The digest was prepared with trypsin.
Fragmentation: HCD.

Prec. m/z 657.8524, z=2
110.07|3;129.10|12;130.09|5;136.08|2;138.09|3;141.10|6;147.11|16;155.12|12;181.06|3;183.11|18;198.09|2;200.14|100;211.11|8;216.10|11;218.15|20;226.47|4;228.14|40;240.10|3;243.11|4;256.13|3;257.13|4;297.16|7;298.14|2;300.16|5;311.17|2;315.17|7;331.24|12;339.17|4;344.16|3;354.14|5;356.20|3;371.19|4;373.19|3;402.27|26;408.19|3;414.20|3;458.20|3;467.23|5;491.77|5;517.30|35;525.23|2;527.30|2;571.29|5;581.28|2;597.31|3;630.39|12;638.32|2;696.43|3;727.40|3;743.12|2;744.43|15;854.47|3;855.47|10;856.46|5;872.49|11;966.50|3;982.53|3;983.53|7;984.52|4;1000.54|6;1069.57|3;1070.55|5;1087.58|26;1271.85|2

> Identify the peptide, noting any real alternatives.
NLSQQNLN[+0.9840]ALAK (0.99)

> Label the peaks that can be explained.
  129.10 y1-H2O+
  130.09 y1-NH3+
  147.11 y1+
  198.09 internal SQ-H2O
  200.14 a2+
  211.11 b2-NH3+
  216.10 internal SQ
  218.15 y2+
  228.14 b2+
  243.11 internal QN
  257.13 internal QQ
  297.16 b3-H2O+
  298.14 b3-NH3+
  300.16 internal LN[+0.9840]A
  315.17 b3+
  331.24 y3+
  344.16 internal SQQ
  371.19 internal N[+0.9840]ALA
  402.27 y4+
  458.20 internal SQQN
  517.30 y5+
  571.29 b5+
  630.39 y6+
  727.40 y7-NH3+
  744.43 y7+
  855.47 y8-NH3+
  872.49 y8+
  1000.54 y9+
  1069.57 y10-H2O+
  1070.55 y10-NH3+
  1087.58 y10+

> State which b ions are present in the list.
b2, b3 and b5.

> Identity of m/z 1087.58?
The peak at m/z 1087.58 is the ion y10+, which here means the last 10 residues (SQQNLNALAK), charge 1+.

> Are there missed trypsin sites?
No.